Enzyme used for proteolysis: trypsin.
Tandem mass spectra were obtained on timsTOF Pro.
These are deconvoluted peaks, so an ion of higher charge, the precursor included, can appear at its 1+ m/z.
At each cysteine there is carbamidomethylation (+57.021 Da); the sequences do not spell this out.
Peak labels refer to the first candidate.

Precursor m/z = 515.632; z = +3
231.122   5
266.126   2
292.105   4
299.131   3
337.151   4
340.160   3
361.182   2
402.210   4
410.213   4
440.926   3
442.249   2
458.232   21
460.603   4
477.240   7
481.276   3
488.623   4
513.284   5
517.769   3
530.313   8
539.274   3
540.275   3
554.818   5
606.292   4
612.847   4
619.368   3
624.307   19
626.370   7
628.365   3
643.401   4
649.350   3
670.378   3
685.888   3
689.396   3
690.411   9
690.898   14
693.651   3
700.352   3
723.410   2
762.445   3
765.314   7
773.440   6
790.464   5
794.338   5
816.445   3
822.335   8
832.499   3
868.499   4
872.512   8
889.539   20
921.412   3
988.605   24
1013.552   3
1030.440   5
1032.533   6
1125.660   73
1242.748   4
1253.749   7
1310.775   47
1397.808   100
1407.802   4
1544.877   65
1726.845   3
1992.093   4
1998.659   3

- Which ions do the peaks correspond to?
  1397.808 is y12; 1125.660 is y9; 1544.877 is precursor; 1310.775 is y11; 988.605 is y8; 889.539 is y7; 690.898 is y12-NH3^2; 690.411 is y12-H2O^2; 530.313 is y4; 872.512 is y7-NH3; 1253.749 is y10; 626.370 is y5-NH3; 773.440 is y6-NH3; 554.818 is y9-NH3^2; 790.464 is y6; 513.284 is y4-NH3; 402.210 is b4-H2O; 643.401 is y5; 410.213 is internal SGKH; 539.274 is b5-H2O; 685.888 is b12^2; 442.249 is y3-NH3

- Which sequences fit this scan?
  FSGKHVVFIAQRR [99%]

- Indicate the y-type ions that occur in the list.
  y4, y5, y6, y7, y8, y9, y10, y11 and y12.

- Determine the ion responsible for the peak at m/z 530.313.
  That peak, m/z 530.313, is y4: the last 4 residues (AQRR), charge 1+.